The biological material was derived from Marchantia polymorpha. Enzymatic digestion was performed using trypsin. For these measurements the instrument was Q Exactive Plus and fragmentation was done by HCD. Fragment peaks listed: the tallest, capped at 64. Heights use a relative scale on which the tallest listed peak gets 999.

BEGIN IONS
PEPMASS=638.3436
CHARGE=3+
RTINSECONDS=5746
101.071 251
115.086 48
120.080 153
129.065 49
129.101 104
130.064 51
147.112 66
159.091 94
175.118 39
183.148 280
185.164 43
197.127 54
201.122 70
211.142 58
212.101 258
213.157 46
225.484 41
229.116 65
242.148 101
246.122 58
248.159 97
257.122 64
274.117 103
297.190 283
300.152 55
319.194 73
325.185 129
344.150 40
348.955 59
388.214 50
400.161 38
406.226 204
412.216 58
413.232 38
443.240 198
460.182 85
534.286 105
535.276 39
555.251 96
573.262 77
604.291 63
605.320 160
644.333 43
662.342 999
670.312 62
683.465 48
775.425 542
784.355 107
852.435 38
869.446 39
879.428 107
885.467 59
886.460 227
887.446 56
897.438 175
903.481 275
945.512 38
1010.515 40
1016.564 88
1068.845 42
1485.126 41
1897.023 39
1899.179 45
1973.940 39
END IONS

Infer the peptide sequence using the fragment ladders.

Precursor: m/z 638.3436; charge: 3+; neutral mass: 1912.009 Da.

With water plus a proton (19.018) as the starting point, the y ladder from the C-terminus reads:
y1 147.112: +128.094 = K
y2 248.159: +101.047 = T
y3 319.194: +71.035 = A
y4 406.226: +87.032 = S
y5 534.286: +128.060 = Q
y6 605.320: +71.034 = A
y7 662.342: +57.022 = G
y8 775.425: +113.083 = L/I
y9 903.481: +128.056 = Q
y10 1016.564: +113.083 = L/I
From the last y ion to the intact peptide (MH+): 896.45 = a stretch of undetermined residues

b series, read from the N-terminus, starting from a proton (1.007):
b ion 212.101: +211.094 = a gap that may be N + P (this step gives no order)
b ion 325.185: +113.084 = L/I
b ion 412.216: +87.031 = S
b ion 784.355: +372.139 = perhaps W + W
b ion 897.438: +113.083 = L/I
b ion 1010.515: +113.077 = L/I

Sequence with mass gaps: [gap 211.094]LS[gap 372.139]LLQLGAQSATK. Each L may be isoleucine.

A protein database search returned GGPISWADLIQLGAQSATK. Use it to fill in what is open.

Gap 211.094 -> GGP (211.096)
Gap 372.139 -> WAD (372.143)
Peptide mass: 1912.005 Da (calculated).

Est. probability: 0.99
Labelled peaks: y7 662.34, y8 775.43, a4 297.19, internal PI-28 183.15, y9 903.48, b3 212.10, imm. Q 101.07, y9-17 886.46, y4 406.23, y9-18(2+) 443.24, b9 897.44, y6 605.32, b4 325.19, b8 784.36, b9-18 879.43, y5 534.29, y1-18 129.10, internal SW 274.12, internal IQ 242.15, y2 248.16, imm. W 159.09, y10 1016.56, internal SWAD 460.18, y3 319.19, internal IS 201.12, y1 147.11, internal DL 229.12, internal GAQ 257.12, internal PISWAD 670.31, y9-18 885.47, internal SW-28 246.12, b5 412.22, internal PI 211.14, internal ADL 300.15, y8(2+) 388.21, internal GA 129.07, y7-18 644.33, b10 1010.52, a9 869.45, internal ADLI 413.23